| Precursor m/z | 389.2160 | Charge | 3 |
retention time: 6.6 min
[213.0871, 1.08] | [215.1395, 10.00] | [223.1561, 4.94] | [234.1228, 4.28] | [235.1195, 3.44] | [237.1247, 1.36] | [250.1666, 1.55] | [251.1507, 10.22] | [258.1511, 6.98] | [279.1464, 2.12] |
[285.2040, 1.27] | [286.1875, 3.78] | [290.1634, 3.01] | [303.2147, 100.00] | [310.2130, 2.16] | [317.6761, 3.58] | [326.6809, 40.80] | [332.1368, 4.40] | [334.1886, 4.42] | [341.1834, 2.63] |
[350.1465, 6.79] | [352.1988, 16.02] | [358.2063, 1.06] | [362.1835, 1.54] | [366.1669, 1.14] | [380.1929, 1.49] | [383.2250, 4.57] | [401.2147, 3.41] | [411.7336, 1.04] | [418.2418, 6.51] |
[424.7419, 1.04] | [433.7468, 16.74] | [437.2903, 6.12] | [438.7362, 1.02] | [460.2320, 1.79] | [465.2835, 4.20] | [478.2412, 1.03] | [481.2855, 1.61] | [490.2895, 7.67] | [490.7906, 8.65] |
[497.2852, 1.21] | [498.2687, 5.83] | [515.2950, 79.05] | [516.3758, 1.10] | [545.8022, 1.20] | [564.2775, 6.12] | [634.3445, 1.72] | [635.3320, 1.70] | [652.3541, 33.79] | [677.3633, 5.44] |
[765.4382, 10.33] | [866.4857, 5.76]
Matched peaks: 213.09 [int. PD], 215.14 [int. IT], 223.16 [int. IH-CO], 235.12 [int. HP], 251.15 [int. IH], 258.15 [y4 2+], 285.20 [y2-H2O], 286.19 [y2-NH3], 303.21 [y2], 317.68 [y5-H2O 2+], 326.68 [y5 2+], 334.19 [int. TIH-H2O], 341.18 [int. PDK], 350.15 [int. HPD], 352.20 [int. TIH], 383.23 [y6 2+], 401.21 [y3-NH3], 418.24 [y3], 424.74 [y7-H2O 2+], 433.75 [y7 2+], 465.28 [int. ITIH], 478.24 [int. HPDK], 481.29 [y8-H2O 2+], 490.29 [y8 2+], 490.79 [y8 2+ M+1], 497.29 [y4-H2O], 498.27 [y4-NH3], 515.30 [y4], 545.80 [y9-H2O 2+], 634.34 [y5-H2O], 635.33 [y5-NH3], 652.35 [y5], 765.44 [y6], 866.49 [y7]
Best hit: GEITIHPDKR
Confidence in the match: almost certain
Modifications: none
Precursor error: +0.9 ppm
Matched intensity: 90%
Cleavages seen: 7 of 9
Observed mass: 1164.626 Da

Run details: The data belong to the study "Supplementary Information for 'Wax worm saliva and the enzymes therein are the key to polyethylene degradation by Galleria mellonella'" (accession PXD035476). Origin (species): Galleria mellonella. The digest was prepared with trypsin. Note that the instrument was Q Exactive HF.